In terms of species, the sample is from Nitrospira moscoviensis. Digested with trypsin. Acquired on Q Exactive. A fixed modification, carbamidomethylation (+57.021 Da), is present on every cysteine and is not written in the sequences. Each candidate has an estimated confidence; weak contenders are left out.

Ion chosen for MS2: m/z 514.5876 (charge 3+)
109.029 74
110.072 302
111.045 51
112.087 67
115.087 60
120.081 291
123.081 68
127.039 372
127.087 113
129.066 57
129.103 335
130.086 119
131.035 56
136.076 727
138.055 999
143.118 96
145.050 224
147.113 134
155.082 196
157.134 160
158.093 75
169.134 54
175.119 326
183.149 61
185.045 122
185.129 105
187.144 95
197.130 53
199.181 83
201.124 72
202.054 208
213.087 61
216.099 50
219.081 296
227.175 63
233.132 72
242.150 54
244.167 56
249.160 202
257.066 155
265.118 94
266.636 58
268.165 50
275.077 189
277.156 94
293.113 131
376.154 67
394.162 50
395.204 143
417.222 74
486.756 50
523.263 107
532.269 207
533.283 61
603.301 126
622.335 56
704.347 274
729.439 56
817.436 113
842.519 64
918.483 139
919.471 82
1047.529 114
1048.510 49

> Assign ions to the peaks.
y1 175.119, y3 395.204, y4 532.269, y4 2+ 266.636, y5 603.301, y6 704.347, y7 817.436, y8 918.483, y9 1047.529, b2 219.081, y1-NH3 158.093, b2-CH4SO 155.082, b3-CH4SO 268.165, int YET-H2O 376.154, int YET 394.162, imm H 110.072, imm R-NH3 112.087, imm Y 136.076

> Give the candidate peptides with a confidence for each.
1) AM[Oxidation]LYETLTAHGYR, 99%